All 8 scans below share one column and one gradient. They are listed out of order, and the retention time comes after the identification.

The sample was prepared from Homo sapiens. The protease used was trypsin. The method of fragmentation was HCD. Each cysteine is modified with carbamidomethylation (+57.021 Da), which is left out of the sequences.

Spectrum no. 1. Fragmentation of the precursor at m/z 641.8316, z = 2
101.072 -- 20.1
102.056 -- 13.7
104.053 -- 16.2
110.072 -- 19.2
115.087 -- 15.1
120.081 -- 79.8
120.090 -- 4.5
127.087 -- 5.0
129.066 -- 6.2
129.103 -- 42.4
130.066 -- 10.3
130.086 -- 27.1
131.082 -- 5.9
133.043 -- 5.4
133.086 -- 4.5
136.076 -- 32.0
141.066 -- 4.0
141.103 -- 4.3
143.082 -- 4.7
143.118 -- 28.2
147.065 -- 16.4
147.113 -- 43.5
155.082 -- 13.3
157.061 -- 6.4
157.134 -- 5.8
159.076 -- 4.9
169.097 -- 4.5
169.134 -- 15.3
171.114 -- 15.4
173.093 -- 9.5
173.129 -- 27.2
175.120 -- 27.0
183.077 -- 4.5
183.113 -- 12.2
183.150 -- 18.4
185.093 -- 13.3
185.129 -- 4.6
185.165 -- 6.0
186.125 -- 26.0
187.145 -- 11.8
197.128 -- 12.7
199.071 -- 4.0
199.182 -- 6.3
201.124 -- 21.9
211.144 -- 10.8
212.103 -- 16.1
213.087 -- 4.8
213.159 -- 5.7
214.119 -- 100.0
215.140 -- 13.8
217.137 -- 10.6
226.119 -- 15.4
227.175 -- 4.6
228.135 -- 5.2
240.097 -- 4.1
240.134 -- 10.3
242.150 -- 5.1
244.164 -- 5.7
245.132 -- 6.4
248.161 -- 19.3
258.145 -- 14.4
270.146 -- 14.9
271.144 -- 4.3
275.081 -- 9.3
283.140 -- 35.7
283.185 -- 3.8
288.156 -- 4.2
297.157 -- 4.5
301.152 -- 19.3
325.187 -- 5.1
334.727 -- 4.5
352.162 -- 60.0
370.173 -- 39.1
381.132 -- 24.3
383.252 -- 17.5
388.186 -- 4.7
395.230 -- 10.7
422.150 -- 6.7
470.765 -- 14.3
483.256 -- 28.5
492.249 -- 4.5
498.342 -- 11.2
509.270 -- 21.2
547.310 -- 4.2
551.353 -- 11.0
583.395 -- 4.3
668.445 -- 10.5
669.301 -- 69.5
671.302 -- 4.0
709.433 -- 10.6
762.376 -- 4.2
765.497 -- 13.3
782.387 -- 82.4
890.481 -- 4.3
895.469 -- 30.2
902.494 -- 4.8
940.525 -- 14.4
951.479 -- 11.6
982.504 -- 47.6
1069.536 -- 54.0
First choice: (carb)-GLSSLLCNFTK - 99%
Matched peaks: 120.081 [F immonium] | 129.103 [y1-18] | 130.086 [y1-17] | 133.043 [C(cam) immonium] | 147.113 [y1] | 173.129 [LS-28 internal] | 183.113 [LS-18 internal] | 186.125 [a2] | 199.182 [LL-28 internal] | 201.124 [LS internal] | 214.119 [b2] | 227.175 [LL internal] | 248.161 [y2] | 270.146 [LSS-18 internal] | 275.081 [CN internal] | 283.140 [b3-18] | 288.156 [LSS internal] | 301.152 [b3] | 370.173 [b4-18] | 388.186 [b4] | 395.230 [y3] | 422.150 [CNF internal] | 483.256 [b5-18] | 492.249 [y4-17] | 509.270 [y4] | 669.301 [y5] | 782.387 [y6] | 895.469 [y7] | 982.504 [y8] | 1069.536 [y9]
Recorded at 243.3 min

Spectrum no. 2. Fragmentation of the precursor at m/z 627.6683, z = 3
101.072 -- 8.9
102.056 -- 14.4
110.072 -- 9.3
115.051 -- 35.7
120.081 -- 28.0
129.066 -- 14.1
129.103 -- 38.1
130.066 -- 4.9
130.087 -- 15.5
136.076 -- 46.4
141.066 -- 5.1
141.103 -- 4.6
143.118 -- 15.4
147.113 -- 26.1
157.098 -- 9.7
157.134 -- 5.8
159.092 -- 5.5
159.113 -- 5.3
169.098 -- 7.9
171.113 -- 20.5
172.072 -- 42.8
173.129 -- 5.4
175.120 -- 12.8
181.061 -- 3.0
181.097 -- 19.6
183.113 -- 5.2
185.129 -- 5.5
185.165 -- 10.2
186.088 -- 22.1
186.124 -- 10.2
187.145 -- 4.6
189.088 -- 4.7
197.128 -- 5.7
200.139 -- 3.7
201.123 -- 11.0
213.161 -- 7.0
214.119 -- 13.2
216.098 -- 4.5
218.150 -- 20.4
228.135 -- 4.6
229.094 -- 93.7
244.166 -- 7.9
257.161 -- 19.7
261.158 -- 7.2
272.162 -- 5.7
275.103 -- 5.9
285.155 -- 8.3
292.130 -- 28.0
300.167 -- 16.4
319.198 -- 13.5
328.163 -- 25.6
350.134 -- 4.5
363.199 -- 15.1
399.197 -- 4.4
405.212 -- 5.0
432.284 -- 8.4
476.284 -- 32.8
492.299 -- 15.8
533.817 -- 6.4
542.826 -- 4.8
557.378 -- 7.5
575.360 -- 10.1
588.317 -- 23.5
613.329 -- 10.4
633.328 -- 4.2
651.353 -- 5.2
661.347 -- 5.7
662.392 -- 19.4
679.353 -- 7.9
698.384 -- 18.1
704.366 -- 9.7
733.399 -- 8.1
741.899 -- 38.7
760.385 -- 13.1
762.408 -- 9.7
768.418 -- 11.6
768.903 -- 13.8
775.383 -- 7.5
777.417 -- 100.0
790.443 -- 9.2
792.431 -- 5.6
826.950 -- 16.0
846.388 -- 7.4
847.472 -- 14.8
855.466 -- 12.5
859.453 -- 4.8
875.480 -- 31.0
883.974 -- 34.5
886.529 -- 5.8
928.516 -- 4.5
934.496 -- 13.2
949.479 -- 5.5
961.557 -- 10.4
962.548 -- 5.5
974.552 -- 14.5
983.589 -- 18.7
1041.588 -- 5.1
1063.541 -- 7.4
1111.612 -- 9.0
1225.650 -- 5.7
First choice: (carb)-AGGVASGLNHVLTNDLTAK - 99%
Matched peaks: 110.072 [H immonium] | 115.051 [b1] | 129.103 [y1-18] | 130.087 [y1-17] | 143.118 [VA-28 internal] | 147.113 [y1] | 157.098 [GV internal] | 171.113 [VA internal] | 172.072 [b2] | 185.165 [VL-28 internal] | 200.139 [y2-18] | 201.123 [y2-17] | 213.161 [VL internal] | 214.119 [GGV internal] | 216.098 [TN internal] | 218.150 [y2] | 228.135 [LN internal] | 229.094 [b3] | 285.155 [GLN internal] | 300.167 [a4] | 319.198 [y3] | 328.163 [b4] | 399.197 [b5] | 432.284 [y4] | 613.329 [y11^2+] | 661.347 [y6] | 698.384 [y13^2+] | 733.399 [y14-17^2+] | 741.899 [y14^2+] | 762.408 [y7] | 768.418 [y15-18^2+] | 768.903 [y15-17^2+] | 777.417 [y15^2+] | 826.950 [y16^2+] | 855.466 [y17^2+] | 875.480 [y8] | 883.974 [y18^2+] | 974.552 [y9] | 1111.612 [y10] | 1225.650 [y11]
Recorded at 197.3 min

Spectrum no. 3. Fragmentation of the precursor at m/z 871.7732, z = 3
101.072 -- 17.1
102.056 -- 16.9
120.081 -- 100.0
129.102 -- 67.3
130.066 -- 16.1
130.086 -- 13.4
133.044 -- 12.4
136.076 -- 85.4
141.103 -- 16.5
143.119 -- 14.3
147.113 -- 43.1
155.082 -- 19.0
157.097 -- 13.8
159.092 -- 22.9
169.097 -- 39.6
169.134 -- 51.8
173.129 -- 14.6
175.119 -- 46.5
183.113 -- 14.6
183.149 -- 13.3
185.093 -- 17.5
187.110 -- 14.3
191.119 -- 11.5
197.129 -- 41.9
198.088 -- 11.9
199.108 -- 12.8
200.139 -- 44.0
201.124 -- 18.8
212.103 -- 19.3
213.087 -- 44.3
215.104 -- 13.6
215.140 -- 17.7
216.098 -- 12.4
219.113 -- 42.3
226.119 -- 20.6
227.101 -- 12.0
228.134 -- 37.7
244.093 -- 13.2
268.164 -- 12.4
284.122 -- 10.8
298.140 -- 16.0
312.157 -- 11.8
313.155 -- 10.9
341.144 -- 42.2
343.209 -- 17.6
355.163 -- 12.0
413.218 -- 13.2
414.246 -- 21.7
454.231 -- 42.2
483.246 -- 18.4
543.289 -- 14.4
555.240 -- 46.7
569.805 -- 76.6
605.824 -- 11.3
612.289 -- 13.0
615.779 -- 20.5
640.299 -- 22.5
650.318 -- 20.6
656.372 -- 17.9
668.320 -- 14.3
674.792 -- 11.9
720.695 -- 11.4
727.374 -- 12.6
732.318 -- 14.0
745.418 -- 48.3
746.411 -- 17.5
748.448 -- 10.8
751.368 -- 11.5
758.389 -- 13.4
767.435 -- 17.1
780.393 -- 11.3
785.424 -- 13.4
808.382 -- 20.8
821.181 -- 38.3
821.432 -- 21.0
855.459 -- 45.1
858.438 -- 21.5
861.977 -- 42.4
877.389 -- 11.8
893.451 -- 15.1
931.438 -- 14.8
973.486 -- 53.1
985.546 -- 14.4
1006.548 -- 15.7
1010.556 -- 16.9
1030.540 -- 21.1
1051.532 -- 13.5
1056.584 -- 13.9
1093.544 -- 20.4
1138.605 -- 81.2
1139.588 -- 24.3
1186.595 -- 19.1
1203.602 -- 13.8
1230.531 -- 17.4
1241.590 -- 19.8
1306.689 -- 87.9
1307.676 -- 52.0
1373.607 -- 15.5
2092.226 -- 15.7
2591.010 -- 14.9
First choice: (ac)-ATPDAGLPGAEGVEPAPWAQLEAPAR - 99%
Matched peaks: 101.072 [Q immonium] | 102.056 [E immonium] | 159.092 [W immonium] | 175.119 [y1] | 187.110 [a2] | 215.104 [b2] | 226.119 [PGA internal] | 244.093 [DAG internal] | 268.164 [GLP internal] | 284.122 [PDA internal] | 298.140 [EPA internal] | 312.157 [b3] | 341.144 [PDAG internal] | 343.209 [y3] | 355.163 [PGAE internal] | 414.246 [y4] | 454.231 [PDAGL internal] | 543.289 [y5] | 555.240 [b6] | 569.805 [y10^2+] | 650.318 [b7-18] | 656.372 [y6] | 668.320 [b7] | 855.459 [y8] | 893.451 [b10] | 973.486 [y19^2+] | 1138.605 [y10] | 1306.689 [y12]
Recorded at 229.1 min

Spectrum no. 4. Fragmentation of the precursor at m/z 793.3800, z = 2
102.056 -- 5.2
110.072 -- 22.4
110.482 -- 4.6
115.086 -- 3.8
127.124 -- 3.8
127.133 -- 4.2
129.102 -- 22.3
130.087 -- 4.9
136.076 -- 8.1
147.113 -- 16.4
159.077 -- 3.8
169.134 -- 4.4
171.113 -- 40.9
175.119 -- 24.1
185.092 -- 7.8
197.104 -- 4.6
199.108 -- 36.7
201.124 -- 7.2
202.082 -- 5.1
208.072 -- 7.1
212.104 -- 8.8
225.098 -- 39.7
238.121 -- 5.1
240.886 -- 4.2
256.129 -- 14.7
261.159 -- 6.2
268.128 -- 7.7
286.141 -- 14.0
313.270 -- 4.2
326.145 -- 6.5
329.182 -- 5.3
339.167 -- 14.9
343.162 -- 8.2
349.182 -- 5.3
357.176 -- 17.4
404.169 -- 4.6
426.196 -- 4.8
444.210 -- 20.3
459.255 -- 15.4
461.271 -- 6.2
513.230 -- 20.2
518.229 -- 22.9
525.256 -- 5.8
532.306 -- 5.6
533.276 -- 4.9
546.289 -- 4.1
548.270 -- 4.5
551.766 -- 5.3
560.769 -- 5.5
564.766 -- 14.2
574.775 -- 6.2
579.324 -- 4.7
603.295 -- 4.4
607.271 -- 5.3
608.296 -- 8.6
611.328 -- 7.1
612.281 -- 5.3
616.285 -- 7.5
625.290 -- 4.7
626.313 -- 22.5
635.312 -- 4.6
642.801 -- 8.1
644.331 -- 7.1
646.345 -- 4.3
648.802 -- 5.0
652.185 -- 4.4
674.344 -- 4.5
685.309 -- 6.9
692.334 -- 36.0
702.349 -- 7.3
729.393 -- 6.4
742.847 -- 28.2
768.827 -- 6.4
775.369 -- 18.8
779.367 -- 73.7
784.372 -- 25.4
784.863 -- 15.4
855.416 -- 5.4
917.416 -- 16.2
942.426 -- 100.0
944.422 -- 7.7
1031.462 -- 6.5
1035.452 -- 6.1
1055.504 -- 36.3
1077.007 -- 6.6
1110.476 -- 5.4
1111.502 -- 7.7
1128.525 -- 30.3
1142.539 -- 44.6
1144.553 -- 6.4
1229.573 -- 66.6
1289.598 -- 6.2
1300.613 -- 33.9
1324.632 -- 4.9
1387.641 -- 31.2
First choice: TPSASSLYSGSAQSSR - 99%
Matched peaks: 136.076 [Y immonium] | 159.077 [SA internal] | 171.113 [a2] | 175.119 [y1] | 185.092 [PS internal] | 199.108 [b2] | 201.124 [SL internal] | 256.129 [PSA internal] | 268.128 [b3-18] | 286.141 [b3] | 329.182 [a4] | 339.167 [b4-18] | 343.162 [PSAS internal] | 349.182 [y3] | 357.176 [b4] | 426.196 [b5-18] | 444.210 [b5] | 513.230 [b6-18] | 548.270 [y5] | 626.313 [b7-18] | 635.312 [y6] | 644.331 [b7] | 685.309 [y14-18^2+] | 692.334 [y7] | 742.847 [y15^2+] | 779.367 [y8] | 784.372 [parent-18^2+] | 784.863 [parent-17^2+] | 942.426 [y9] | 1055.504 [y10] | 1142.539 [y11] | 1229.573 [y12] | 1300.613 [y13] | 1387.641 [y14]
Recorded at 70.3 min

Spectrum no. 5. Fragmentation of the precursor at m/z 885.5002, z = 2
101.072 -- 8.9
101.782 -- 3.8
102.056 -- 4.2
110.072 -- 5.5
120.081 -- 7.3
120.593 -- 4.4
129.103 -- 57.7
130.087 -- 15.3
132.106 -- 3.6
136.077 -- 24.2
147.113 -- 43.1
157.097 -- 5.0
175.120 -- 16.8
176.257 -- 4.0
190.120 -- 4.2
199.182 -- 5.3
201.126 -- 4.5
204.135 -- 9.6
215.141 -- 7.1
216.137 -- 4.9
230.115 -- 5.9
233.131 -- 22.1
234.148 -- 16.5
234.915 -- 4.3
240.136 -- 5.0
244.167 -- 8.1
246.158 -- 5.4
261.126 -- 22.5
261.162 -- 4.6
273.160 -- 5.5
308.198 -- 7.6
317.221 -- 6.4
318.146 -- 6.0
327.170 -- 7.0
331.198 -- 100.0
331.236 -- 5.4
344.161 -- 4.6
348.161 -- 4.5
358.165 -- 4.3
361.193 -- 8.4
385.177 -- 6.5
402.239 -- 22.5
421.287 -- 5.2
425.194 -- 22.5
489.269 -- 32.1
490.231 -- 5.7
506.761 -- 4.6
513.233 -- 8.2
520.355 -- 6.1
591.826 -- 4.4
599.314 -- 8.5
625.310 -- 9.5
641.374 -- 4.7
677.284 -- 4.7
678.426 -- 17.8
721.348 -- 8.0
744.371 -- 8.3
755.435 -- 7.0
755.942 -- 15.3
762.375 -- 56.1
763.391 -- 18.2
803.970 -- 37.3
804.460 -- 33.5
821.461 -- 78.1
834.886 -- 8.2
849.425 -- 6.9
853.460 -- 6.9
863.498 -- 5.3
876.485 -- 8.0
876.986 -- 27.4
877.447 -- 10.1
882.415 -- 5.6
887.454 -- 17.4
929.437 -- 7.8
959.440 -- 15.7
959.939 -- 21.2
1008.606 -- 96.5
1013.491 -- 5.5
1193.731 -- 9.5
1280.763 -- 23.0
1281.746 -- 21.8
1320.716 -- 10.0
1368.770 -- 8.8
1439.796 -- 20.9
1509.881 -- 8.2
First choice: YPTQSGKPPLLVSAPSK - 99%
Matched peaks: 101.072 [Q immonium] | 129.103 [y1-18] | 130.087 [y1-17] | 136.077 [Y immonium] | 147.113 [y1] | 216.137 [y2-18] | 230.115 [TQ internal] | 233.131 [a2] | 234.148 [y2] | 261.126 [b2] | 308.198 [PPL internal] | 327.170 [PTQ internal] | 331.198 [y3] | 344.161 [b3-18] | 402.239 [y4] | 489.269 [y5] | 490.231 [b4] | 520.355 [PPLLV internal] | 591.826 [b11^2+] | 599.314 [PTQSGK internal] | 641.374 [b12^2+] | 744.371 [b7-18] | 755.435 [y15^2+] | 762.375 [b7] | 803.970 [y16^2+] | 876.485 [parent-18^2+] | 876.986 [parent-17^2+] | 1008.606 [y10] | 1193.731 [y12] | 1280.763 [y13] | 1368.770 [b13] | 1439.796 [b14] | 1509.881 [y15]
Recorded at 111.0 min

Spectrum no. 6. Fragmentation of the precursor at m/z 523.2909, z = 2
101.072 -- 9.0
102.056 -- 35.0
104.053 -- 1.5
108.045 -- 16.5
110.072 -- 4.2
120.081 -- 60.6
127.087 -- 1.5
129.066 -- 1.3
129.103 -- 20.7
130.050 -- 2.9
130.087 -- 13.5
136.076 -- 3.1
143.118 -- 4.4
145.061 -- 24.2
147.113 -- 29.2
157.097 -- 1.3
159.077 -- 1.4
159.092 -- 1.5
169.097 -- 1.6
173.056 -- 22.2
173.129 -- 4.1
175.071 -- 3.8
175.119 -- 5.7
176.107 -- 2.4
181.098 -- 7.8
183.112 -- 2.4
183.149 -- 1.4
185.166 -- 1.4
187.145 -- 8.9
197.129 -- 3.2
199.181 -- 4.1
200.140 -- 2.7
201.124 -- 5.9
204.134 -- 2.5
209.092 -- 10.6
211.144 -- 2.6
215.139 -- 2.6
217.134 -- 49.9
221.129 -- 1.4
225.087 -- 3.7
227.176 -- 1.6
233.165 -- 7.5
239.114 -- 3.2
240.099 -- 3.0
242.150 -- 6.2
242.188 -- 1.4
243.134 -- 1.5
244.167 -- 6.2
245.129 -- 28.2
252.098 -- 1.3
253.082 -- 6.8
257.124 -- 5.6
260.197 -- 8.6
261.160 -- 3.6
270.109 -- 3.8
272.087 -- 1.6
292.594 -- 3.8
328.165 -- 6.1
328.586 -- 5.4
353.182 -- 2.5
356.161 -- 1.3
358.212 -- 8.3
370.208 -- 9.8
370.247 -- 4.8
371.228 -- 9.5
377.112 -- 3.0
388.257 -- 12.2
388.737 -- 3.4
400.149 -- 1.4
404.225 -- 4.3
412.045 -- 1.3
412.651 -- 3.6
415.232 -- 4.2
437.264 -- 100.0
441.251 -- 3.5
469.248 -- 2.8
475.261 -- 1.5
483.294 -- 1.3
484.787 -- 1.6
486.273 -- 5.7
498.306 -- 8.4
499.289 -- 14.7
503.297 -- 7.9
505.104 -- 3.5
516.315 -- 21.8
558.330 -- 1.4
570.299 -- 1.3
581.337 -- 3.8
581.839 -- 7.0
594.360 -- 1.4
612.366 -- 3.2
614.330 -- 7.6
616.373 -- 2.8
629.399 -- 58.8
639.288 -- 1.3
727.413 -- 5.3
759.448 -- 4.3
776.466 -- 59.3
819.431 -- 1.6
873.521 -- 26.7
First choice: (carb)-EPFLQQLK - 99%
Matched peaks: 101.072 [Q immonium] | 102.056 [E immonium] | 120.081 [F immonium] | 129.103 [y1-18] | 130.087 [y1-17] | 145.061 [a1] | 147.113 [y1] | 173.056 [b1] | 217.134 [PF-28 internal] | 233.165 [FL-28 internal] | 242.150 [LQ internal] | 242.188 [y2-18] | 245.129 [PF internal] | 252.098 [b2-18] | 257.124 [QQ internal] | 260.197 [y2] | 261.160 [FL internal] | 270.109 [b2] | 358.212 [PFL internal] | 370.208 [LQQ internal] | 370.247 [y3-18] | 371.228 [y3-17] | 388.257 [y3] | 388.737 [y6^2+] | 437.264 [y7^2+] | 483.294 [LQQL internal] | 486.273 [PFLQ internal] | 498.306 [y4-18] | 499.289 [y4-17] | 516.315 [y4] | 614.330 [PFLQQ internal] | 629.399 [y5] | 727.413 [PFLQQL internal] | 759.448 [y6-17] | 776.466 [y6] | 873.521 [y7]
Recorded at 188.6 min

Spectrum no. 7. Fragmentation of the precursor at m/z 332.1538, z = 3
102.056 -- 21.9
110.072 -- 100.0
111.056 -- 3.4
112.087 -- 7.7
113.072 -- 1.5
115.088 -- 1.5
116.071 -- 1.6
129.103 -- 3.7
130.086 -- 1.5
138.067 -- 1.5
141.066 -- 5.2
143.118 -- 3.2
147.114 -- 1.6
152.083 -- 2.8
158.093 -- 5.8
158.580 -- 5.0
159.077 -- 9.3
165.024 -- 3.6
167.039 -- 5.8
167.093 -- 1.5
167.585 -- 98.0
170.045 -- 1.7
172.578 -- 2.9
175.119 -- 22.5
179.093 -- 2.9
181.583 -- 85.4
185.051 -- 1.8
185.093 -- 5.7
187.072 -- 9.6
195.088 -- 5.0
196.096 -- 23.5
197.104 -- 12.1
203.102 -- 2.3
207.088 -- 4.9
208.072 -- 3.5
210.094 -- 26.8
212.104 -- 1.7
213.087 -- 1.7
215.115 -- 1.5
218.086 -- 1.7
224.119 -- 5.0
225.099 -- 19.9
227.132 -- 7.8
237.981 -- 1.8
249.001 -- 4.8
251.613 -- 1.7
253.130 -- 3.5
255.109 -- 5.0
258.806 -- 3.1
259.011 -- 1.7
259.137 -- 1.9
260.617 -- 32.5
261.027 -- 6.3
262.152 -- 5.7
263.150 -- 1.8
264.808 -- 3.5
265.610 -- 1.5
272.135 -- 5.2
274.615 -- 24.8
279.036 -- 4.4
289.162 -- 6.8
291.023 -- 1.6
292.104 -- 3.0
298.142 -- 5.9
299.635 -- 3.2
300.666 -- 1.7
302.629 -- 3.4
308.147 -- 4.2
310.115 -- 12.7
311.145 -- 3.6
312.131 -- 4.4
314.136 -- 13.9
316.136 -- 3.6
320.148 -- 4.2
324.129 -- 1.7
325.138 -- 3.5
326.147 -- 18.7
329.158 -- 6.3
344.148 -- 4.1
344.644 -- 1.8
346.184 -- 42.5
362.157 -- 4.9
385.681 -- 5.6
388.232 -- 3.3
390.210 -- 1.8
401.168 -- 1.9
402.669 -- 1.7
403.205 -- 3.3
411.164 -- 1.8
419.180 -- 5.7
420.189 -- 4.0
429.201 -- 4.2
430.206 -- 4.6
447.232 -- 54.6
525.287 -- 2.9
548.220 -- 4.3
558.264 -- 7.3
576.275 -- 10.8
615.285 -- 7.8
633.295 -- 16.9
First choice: HSHGETGNR - 99%
Matched peaks: 102.056 [E immonium] | 110.072 [H immonium] | 112.087 [R-17 immonium] | 141.066 [TG-18 internal] | 158.093 [y1-17] | 159.077 [TG internal] | 167.093 [HG-28 internal] | 172.578 [b3-18^2+] | 175.119 [y1] | 181.583 [b3^2+] | 187.072 [GE internal] | 195.088 [HG internal] | 197.104 [a2] | 207.088 [b2-18] | 210.094 [b4^2+] | 215.115 [y4-18^2+] | 224.119 [y4^2+] | 225.099 [b2] | 265.610 [b5-18^2+] | 272.135 [y2-17] | 274.615 [b5^2+] | 289.162 [y2] | 308.147 [y6-18^2+] | 316.136 [b6-18^2+] | 324.129 [HGE internal] | 325.138 [b6^2+] | 326.147 [parent-18^3+] | 329.158 [y3-17] | 344.148 [b3-18] | 344.644 [b7-18^2+] | 346.184 [y3] | 362.157 [b3] | 385.681 [y7^2+] | 401.168 [b4-18] | 411.164 [SHGE internal] | 419.180 [b4] | 420.189 [y8-18^2+] | 429.201 [y8^2+] | 430.206 [y4-17] | 447.232 [y4] | 548.220 [b5] | 558.264 [y5-18] | 576.275 [y5] | 615.285 [y6-18] | 633.295 [y6]
Recorded at 4.3 min

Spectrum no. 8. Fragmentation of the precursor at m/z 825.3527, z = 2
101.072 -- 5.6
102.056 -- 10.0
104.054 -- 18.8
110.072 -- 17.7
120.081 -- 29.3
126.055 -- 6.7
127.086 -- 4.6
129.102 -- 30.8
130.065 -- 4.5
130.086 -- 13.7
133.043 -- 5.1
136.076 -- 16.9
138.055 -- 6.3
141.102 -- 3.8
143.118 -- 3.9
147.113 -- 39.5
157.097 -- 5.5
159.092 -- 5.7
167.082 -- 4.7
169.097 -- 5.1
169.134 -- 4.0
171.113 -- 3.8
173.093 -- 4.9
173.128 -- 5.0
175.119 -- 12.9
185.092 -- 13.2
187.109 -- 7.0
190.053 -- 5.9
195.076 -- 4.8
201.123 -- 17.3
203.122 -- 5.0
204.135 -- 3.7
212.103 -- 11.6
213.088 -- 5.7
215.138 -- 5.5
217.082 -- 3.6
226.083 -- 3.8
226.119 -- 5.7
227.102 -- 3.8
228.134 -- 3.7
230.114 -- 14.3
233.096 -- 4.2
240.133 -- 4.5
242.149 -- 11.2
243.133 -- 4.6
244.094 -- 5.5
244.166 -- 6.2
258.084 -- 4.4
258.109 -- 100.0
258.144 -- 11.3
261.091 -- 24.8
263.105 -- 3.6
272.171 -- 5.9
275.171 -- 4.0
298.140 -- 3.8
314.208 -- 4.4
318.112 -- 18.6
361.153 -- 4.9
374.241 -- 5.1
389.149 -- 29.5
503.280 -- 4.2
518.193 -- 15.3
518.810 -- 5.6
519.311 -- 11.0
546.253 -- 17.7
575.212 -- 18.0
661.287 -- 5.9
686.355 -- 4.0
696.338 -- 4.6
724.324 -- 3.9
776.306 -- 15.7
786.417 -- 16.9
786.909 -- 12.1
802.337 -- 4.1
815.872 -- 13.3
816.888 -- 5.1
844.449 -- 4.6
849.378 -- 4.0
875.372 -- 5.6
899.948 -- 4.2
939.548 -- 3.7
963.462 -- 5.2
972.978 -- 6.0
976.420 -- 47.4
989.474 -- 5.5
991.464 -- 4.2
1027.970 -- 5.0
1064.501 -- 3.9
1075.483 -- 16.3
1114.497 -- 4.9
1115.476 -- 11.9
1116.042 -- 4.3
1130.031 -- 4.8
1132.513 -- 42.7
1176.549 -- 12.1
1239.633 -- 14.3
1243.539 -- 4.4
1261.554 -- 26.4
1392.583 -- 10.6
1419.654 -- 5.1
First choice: (carb)-DVMEGVTVDDHMMK - 99%
Matched peaks: 102.056 [E immonium] | 104.054 [M immonium] | 110.072 [H immonium] | 129.102 [y1-18] | 130.086 [y1-17] | 147.113 [y1] | 157.097 [GV internal] | 173.128 [VT-28 internal] | 201.123 [VT internal] | 230.114 [a2] | 233.096 [ME-28 internal] | 240.133 [GVT-18 internal] | 258.109 [b2] | 258.144 [GVT internal] | 261.091 [ME internal] | 318.112 [MEG internal] | 361.153 [a3] | 389.149 [b3] | 518.193 [b4] | 546.253 [y4] | 575.212 [b5] | 661.287 [y5] | 776.306 [y6] | 875.372 [y7] | 976.420 [y8] | 1075.483 [y9] | 1114.497 [y10-18] | 1115.476 [y10-17] | 1132.513 [y10] | 1243.539 [y11-18] | 1261.554 [y11] | 1392.583 [y12]
Recorded at 154.6 min